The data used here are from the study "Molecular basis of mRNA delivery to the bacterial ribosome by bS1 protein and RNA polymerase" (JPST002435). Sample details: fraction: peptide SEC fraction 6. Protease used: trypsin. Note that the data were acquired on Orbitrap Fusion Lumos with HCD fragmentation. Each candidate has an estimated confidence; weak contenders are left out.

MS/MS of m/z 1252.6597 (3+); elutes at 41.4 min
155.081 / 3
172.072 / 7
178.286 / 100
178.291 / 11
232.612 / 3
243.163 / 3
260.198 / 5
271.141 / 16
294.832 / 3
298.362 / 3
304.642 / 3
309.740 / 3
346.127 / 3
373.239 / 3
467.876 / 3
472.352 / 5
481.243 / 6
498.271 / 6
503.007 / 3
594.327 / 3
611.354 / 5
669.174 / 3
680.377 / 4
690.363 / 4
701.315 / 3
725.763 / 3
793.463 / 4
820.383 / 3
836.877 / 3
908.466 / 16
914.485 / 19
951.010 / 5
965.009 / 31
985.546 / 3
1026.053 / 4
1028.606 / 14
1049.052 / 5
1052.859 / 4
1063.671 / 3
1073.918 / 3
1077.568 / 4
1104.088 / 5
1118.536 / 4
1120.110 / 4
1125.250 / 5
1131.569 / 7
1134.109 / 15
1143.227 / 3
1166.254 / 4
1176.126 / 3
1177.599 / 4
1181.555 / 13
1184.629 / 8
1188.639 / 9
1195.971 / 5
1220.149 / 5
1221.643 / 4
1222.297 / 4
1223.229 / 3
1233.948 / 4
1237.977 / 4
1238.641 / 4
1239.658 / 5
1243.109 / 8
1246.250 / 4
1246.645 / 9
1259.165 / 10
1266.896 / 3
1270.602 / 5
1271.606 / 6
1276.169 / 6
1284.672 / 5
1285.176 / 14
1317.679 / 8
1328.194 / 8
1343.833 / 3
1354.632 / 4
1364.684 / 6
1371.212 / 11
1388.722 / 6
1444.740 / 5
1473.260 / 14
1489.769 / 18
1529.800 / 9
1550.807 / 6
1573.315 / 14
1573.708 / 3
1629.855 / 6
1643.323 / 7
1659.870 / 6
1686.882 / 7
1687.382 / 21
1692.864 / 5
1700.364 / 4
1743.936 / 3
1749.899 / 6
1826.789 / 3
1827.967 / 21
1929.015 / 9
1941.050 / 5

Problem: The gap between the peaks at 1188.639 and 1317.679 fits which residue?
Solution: Observed difference: 129.040. Matching residue: glutamate (E). Residue mass: 129.043.

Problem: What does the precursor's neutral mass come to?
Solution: It comes to 3754.957 Da, via (m/z − 1.00728) × 3.

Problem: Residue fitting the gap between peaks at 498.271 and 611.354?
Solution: The gap is 113.083, which matches leucine or isoleucine (L/I), residue mass 113.084.

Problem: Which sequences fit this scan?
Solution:
#1 GNVINLSLGFSHPVDHQLPAGITAEC[+57.0215]PTQTEIVLK (near certain)

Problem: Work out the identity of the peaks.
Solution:
b18^2+ 965.01
y17 1827.97
y31^2+ iso1 1687.38
y17^2+ 914.49
y13 1489.77
b3 271.14
b17^2+ 908.47
b22^2+ 1134.11
y9 1028.61
y29^2+ 1573.32
y27^2+ 1473.26
y25^2+ 1371.21
y23^2+ 1259.17
b18 1929.02
y10 1188.64
y28^2+ 1529.80
b23^2+ 1184.63
y11 1317.68
b2 172.07
y31^2+ 1686.88
y30^2+ 1629.86
b26^2+ 1364.68
b5-NH3 481.24
y12 1388.72
b25-NH3^2+ 1276.17
b15 1550.81
y15 1659.87
b5 498.27
b20^2+ 1049.05
b24^2+ 1220.15
b12 1239.66
y4 472.35
b6 611.35
y2 260.20
y26^2+ 1444.74
y18 1941.05
b25^2+ 1284.67
b7-H2O 680.38
b8-H2O 793.46
b12-H2O 1221.64
b21^2+ 1077.57
y19-H2O^2+ 1026.05
PVDHQL internal 690.36
b23-NH3^2+ 1176.13
b6-NH3 594.33

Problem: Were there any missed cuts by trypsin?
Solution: Count: 0.

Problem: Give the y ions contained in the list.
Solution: y2, y4, y9, y10, y11, y12, y13, y15, y17, y18, y23, y25, y26, y27, y28, y29, y30 and y31.